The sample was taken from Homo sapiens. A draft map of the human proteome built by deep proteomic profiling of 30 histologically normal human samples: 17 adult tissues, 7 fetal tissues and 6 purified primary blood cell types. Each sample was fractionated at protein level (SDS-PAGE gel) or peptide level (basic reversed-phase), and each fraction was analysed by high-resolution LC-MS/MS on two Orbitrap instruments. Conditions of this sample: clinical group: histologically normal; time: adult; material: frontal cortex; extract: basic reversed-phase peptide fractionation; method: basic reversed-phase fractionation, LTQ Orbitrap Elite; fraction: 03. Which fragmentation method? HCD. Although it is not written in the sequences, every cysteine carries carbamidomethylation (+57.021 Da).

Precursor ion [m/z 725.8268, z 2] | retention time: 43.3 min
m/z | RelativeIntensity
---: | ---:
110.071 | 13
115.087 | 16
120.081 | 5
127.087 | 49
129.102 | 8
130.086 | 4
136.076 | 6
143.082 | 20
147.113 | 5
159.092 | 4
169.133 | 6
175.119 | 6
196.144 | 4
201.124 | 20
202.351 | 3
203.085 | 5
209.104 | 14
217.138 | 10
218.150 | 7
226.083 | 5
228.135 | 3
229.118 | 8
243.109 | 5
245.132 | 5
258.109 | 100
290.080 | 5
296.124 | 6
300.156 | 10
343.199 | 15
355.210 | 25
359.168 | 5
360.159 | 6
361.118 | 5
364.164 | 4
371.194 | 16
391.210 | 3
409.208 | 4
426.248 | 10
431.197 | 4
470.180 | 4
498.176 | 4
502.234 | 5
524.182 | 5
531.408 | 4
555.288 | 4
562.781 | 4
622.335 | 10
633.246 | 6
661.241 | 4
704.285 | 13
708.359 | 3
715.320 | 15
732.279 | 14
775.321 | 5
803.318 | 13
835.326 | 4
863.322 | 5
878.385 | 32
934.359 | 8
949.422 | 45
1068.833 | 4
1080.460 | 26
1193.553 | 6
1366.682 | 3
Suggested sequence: AADLMAYCEAHAK (near certain)
Bonds covered: 11 of 12
Protein match: Guanine nucleotide-binding protein G(I)/G(S)/G(O) subunit gamma-2 (GNG2, P59768)
Position in protein: 34-46
Species: Homo sapiens
Observed mass: 1449.639 Da
Order not fixed by the main ion series: none
Assignments: 147.113 (y1) | 218.150 (y2) | 355.210 (y3) | 426.248 (y4) | 555.288 (y5) | 715.320 (y6) | 878.385 (y7) | 949.422 (y8) | 1080.460 (y9) | 1193.553 (y10) | 143.082 (b2) | 258.109 (b3) | 371.194 (b4) | 502.234 (b5) | 129.102 (y1-18) | 130.086 (y1-17) | 201.124 (y2-17) | 115.087 (a2) | 343.199 (a4) | 203.085 (internal MA) | 209.104 (internal AH) | 217.138 (internal LM-28) | 229.118 (internal DL) | 245.132 (internal LM) | 290.080 (internal CE) | 300.156 (internal ADL) | 360.159 (internal DLM) | 361.118 (internal CEA) | 431.197 (internal ADLM) | 498.176 (internal CEAH) | 524.182 (internal AYCE) | 110.071 (immonium H) | 136.076 (immonium Y)